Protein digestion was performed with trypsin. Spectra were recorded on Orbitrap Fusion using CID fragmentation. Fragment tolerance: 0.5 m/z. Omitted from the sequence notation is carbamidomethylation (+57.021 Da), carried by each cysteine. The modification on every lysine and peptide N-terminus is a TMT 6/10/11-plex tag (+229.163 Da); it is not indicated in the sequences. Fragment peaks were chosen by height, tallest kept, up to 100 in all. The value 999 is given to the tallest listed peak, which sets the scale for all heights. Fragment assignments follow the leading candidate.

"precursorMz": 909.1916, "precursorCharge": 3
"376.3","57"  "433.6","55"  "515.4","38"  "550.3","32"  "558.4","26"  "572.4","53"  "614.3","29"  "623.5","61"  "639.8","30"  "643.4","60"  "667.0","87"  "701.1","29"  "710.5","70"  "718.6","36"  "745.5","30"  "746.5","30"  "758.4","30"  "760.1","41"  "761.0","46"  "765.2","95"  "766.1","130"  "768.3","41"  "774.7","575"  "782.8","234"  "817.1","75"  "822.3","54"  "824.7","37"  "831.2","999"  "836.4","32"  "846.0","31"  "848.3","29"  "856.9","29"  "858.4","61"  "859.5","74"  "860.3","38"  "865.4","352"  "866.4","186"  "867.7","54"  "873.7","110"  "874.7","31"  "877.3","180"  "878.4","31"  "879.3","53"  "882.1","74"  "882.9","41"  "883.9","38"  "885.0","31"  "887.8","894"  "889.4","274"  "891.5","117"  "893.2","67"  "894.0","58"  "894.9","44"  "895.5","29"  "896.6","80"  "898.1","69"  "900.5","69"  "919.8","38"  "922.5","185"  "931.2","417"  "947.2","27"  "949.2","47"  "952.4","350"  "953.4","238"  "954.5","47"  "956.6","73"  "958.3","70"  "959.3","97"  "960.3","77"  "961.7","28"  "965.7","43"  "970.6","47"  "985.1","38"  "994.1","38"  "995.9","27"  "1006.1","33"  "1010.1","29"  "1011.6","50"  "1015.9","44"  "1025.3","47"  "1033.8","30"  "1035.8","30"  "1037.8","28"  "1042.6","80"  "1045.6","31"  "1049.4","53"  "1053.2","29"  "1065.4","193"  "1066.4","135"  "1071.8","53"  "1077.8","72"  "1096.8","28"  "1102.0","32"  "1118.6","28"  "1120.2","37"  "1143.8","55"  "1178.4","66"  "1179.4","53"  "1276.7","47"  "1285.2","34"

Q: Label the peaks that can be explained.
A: 768.3 is y7, 865.4 is y8, 952.4 is y9, 1065.4 is y10, 900.5 is b4, 667.0 is b8^2, 774.7 is b10^2, 831.2 is b11^2, 887.8 is b12^2, 931.2 is b13^2, 765.2 is b10-18^2, 922.5 is b13-17^2 or b13-18^2, 866.4 is y8 M+1, 953.4 is y9 M+1, 1066.4 is y10 M+1

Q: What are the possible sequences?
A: KALEESESSQLISPPLAQAIR, probability 0.99

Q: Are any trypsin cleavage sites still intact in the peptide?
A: Missed cleavage count: 1; located after K1.